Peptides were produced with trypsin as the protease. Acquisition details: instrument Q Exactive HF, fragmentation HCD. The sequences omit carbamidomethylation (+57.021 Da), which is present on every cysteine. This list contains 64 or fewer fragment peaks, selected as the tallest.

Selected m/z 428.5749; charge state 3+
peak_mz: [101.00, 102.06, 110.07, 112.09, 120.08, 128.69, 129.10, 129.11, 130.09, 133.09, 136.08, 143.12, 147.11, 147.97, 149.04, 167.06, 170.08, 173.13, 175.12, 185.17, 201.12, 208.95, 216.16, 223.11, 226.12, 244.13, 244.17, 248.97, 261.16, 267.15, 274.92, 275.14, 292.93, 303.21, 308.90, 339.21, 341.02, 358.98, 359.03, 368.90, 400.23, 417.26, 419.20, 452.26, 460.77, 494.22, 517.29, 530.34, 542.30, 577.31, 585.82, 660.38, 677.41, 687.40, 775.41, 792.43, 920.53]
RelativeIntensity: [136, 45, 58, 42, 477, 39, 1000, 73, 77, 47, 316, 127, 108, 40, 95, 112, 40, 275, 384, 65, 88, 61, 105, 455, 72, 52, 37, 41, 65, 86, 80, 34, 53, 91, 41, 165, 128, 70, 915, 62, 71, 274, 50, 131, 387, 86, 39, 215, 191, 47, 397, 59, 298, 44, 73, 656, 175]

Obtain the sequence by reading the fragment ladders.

Neutral precursor mass: 1282.703 Da, from m/z 428.5749 at charge 3+.

For the y series, read from the C-terminus and start from water plus a proton (19.018):
y1 175.12: +156.10 = R
y2 303.21: +128.09 = K
y3 417.26: +114.05 = N
y4 530.34: +113.08 = L/I
y5 677.41: +147.07 = F
y6 792.43: +115.02 = D
y7 920.53: +128.10 = K
Last y ion to whole peptide (MH+): 363.18 = residues not identified by this step

Combined: [363.18 Da]KDFLNKR. These steps give only the mass of each gap. Read L as L or I.

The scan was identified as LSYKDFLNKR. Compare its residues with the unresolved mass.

363.18 Da is LSY, whose residues add up to 363.179.
The whole peptide comes to 1282.703 Da, against 1282.703 measured.

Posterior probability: 0.99
Explained peaks:
112.09	R-NH3 immonium
120.08	F immonium
129.11	R immonium
136.08	Y immonium
173.13	a2
175.12	y1
201.12	b2
244.13	KD internal
261.16	FL internal
303.21	y2
339.21	y5(2+)
400.23	y3-NH3
417.26	y3
452.26	y7-NH3(2+)
460.77	y7(2+)
494.22	SYKD internal
530.34	y4
542.30	y8(2+)
577.31	y9-NH3(2+)
585.82	y9(2+)
660.38	y5-NH3
677.41	y5
775.41	y6-NH3
792.43	y6
920.53	y7